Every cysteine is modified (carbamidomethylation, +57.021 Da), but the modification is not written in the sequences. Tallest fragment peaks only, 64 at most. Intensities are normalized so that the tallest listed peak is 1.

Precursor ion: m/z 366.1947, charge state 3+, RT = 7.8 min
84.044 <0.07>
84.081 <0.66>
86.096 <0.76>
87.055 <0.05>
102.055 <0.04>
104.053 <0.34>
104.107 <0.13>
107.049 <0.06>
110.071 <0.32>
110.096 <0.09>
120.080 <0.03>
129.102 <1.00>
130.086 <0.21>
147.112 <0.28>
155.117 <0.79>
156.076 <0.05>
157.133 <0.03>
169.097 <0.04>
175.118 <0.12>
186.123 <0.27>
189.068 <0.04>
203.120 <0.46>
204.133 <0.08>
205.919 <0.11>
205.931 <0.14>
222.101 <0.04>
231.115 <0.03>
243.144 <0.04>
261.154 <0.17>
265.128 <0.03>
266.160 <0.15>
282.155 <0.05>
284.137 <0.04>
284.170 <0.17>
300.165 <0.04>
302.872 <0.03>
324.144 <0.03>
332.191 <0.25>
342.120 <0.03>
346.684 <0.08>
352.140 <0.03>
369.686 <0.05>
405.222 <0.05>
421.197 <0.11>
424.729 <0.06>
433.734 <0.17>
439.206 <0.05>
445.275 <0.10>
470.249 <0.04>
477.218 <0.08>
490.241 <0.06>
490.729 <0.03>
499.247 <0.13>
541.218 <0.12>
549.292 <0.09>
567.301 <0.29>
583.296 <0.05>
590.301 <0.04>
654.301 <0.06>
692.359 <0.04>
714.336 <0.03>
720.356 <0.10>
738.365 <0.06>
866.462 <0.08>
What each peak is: y1 +K (147.112) | y2 +H (284.170) | y3 +W (470.249) | y4 +P (567.301) | y7++ +GGK (405.222) | y8 +G (866.462) | y8++ (433.734) | b2 +VM (231.115) | y1-H2O (129.102) | y1-NH3 (130.086) | y2-H2O (266.160) | y4-H2O (549.292) | a2 (203.120) | internal GGK (243.144) | internal GGGK (300.165) | internal PWH (421.197) | Imm-K-NH3 (84.081) | Imm-M (104.053) | Imm-H (110.071)
Best candidate: VMGGGKPWHK
Match probability: 0.99
Other candidates: none
PTMs: none | Molecular formula: C50H77N15O11S | Calculated mass: 1095.5648 Da | Mass error: -2.3 ppm | Matched intensity: 49% | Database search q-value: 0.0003 | Source protein: Cysteine and glycine-rich protein 3 (Csrp3, P50462) | Order not fixed by the main ion series: V1-M2, G4-K6

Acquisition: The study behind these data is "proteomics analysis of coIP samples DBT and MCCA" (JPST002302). The material is from Mus musculus. The sample: genotype: wild type; treatment: anti-DBT antibody pull-down. Proteins were digested with trypsin. Measured on Q Exactive (HCD).